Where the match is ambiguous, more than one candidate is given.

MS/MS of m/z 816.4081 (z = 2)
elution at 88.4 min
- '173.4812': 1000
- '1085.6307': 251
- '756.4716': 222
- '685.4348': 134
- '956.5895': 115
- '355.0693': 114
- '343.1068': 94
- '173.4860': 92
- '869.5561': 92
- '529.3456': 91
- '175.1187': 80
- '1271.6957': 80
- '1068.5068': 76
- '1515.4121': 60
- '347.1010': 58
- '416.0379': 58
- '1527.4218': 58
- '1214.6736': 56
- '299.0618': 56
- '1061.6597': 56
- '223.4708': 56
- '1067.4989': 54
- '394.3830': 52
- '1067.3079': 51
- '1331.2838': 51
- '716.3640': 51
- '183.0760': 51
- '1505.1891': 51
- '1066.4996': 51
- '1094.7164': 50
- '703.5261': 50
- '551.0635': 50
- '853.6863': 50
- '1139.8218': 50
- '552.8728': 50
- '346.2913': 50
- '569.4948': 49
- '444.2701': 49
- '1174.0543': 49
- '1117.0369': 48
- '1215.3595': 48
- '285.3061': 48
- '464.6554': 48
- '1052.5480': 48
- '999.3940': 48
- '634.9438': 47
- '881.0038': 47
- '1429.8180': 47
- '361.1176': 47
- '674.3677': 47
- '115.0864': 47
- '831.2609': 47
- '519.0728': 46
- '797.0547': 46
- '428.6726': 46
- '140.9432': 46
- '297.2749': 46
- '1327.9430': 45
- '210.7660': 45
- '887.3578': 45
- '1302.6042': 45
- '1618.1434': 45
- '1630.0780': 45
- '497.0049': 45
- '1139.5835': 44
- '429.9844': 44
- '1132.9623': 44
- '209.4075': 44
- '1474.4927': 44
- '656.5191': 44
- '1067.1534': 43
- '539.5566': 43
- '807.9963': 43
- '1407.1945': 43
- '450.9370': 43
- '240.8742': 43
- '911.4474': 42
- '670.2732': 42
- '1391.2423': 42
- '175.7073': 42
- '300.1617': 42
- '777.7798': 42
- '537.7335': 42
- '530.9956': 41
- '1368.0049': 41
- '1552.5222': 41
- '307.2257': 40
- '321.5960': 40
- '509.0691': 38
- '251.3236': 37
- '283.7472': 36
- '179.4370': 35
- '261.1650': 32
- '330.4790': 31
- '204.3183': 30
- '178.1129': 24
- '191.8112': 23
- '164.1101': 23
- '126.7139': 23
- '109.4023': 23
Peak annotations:
- 175.1187: y1+
- 183.0760: b2-H2O+
- 343.1068: b3-H2O+
- 347.1010: C[Carbamidomethyl]GE internal
- 361.1176: b3+
- 529.3456: y4+
- 685.4348: y6+
- 716.3640: y13++
- 756.4716: y7+
- 869.5561: y8+
- 956.5895: y9+
- 1085.6307: y10+
- 1214.6736: y11+
- 1271.6957: y12+
First choice: EAC[Carbamidomethyl]GEESLAGVQLLR
Match probability: 99%
Next best: none
Theoretical neutral mass: 1630.7985 Da | Explained intensity: 22% | Backbone bonds with an ion: 10 of 14 | From protein: PsbP C-terminal domain-containing protein (CHLRE_16g678851v5, A0A2K3CV74) | Location: 261-275 | Observed mass: 1630.802 Da | Residues the ladder does not order: E1-A2, G10-V11, Q12-L14

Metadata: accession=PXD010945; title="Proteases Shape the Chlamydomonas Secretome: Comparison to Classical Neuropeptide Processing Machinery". Organism: Chlamydomonas reinhardtii. The sample: material: soluble secretome of mating gametes; extract: SDS-PAGE gel slice, tryptic digest. Peptides were produced with trypsin as the protease. Recorded with HCD fragmentation (instrument: Orbitrap Fusion).